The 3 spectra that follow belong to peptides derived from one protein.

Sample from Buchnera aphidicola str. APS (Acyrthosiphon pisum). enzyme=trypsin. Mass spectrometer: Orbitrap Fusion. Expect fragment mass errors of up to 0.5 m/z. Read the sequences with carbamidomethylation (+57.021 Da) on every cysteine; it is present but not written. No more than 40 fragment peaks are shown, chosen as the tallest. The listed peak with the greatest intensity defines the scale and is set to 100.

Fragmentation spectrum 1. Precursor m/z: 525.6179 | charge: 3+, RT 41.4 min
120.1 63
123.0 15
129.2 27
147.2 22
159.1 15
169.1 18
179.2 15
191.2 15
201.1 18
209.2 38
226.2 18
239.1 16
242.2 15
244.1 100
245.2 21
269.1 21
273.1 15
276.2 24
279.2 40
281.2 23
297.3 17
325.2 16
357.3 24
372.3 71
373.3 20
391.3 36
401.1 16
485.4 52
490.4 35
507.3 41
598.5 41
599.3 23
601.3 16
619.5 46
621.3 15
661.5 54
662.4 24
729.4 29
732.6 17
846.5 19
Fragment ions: 120.1 = imm. F; 129.2 = y1-H2O; 147.2 = y1; 191.2 = b2-H2O; 209.2 = b2; 226.2 = y2-H2O; 244.1 = y2; 372.3 = b3; 391.3 = y3; 485.4 = b4; 490.4 = y4; 598.5 = b5; 601.3 = y5-H2O; 619.5 = y5; 729.4 = b6; 732.6 = y6; 846.5 = y7
Interpretation: AHYILMNIEVFPK (0.99)

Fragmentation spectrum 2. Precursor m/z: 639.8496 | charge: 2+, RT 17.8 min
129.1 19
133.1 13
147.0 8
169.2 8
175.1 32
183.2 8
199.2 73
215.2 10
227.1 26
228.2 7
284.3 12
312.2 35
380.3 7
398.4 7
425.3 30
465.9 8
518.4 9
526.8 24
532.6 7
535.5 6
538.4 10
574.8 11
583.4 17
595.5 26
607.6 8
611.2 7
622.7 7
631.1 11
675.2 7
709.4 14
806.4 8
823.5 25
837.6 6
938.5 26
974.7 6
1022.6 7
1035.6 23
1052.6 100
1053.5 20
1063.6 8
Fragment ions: 175.1 = y1; 199.2 = a2; 227.1 = b2; 312.2 = y2; 425.3 = y3; 526.8 = y9²⁺; 538.4 = y4; 583.4 = y10²⁺; 595.5 = y5; 631.1 = precursor-H2O²⁺; 709.4 = y6; 806.4 = y7-NH3; 823.5 = y7; 837.6 = b8-NH3; 938.5 = y8; 1035.6 = y9-NH3; 1052.6 = y9; 1053.5 = y9 13C
Interpretation: IINDNNGIIHR (0.99)

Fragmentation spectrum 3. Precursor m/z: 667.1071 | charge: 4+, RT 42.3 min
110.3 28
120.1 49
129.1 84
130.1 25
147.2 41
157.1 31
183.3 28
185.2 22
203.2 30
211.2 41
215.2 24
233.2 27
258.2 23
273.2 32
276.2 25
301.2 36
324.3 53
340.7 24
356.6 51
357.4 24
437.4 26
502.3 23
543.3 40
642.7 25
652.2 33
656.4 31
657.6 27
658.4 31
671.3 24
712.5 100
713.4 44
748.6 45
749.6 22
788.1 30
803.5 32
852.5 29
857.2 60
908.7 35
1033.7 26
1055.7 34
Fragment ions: 120.1 = imm. F; 129.1 = y1-H2O; 147.2 = y1; 258.2 = y2-H2O; 273.2 = a2; 276.2 = y2; 301.2 = b2; 502.3 = y4; 543.3 = b4; 642.7 = y11²⁺; 652.2 = b16³⁺; 656.4 = b5; 712.5 = y6; 713.4 = y6 13C; 748.6 = y13²⁺; 803.5 = b6; 857.2 = b14²⁺; 1033.7 = b8
Interpretation: HYEIIFMVHPDQSDKIPLLIEK (0.99)

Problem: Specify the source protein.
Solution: Small ribosomal subunit protein bS6 (rpsF, P57627).

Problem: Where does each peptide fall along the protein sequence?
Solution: HYEIIFMVHPDQSDKIPLLIEK (3-24), IINDNNGIIHR (28-38), AHYILMNIEVFPK (57-69).

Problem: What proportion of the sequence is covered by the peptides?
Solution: Coverage = 46/113 residues = 41%.